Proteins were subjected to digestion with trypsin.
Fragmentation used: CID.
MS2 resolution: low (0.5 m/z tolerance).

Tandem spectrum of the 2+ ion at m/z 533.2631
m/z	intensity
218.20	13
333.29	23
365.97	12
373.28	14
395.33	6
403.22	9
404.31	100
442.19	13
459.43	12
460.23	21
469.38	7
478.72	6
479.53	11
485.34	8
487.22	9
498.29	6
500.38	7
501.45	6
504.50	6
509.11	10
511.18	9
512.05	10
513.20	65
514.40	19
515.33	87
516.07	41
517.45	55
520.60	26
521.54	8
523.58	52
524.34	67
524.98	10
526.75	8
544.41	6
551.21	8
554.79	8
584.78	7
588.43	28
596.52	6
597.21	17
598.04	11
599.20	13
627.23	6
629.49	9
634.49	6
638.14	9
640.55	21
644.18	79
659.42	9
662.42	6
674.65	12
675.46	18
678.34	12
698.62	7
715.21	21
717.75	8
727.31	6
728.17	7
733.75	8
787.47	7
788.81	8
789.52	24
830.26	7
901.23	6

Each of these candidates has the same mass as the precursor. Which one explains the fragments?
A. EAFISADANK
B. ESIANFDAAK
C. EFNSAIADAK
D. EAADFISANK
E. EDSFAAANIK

(C)

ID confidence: 0.99
Peaks accounted for: 404.31 y4; 524.34 p-H2O^2; 517.45 y5; 588.43 y6; 789.52 y8; 333.29 y3; 460.23 b4-H2O; 675.46 y7; 373.28 b3-H2O; 218.20 y2; 500.38 y5-NH3; 395.33 y8^2; 634.49 a6; 662.42 b6